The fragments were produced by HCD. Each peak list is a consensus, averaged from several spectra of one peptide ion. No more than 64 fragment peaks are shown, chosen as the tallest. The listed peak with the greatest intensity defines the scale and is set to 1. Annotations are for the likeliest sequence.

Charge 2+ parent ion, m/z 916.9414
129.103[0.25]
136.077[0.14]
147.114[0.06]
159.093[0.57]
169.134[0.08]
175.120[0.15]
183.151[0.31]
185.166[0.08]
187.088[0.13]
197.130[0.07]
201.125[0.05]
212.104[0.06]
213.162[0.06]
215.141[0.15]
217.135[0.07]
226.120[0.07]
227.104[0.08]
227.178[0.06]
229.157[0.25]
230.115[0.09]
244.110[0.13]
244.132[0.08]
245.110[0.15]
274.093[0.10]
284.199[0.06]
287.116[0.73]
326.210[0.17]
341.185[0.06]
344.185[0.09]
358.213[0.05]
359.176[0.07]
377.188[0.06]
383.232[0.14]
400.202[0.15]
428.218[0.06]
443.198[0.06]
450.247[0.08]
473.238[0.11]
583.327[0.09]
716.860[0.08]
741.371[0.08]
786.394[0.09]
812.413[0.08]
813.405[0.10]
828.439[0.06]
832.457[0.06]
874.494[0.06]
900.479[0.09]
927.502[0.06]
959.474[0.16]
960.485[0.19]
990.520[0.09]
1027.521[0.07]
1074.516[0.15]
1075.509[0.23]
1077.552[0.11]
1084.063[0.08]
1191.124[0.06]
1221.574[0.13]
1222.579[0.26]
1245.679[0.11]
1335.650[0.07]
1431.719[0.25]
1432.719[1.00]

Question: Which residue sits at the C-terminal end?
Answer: The residue is arginine (R).

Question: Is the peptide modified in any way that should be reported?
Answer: Yes. Reportable: nitration on W2.

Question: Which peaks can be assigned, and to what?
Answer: 175.120 = y1 | 450.247 = y4 | 741.371 = y6 | 812.413 = y7 | 959.474 = y8 | 1074.516 = y9 | 1221.574 = y10 | 1431.719 = y12 | 358.213 = internal-PLF | 473.238 = internal-PLFD | 136.077 = immonium Y | 159.093 = immonium W

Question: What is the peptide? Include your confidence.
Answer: GW(no2)LPLFDFAYQGFAR (99%)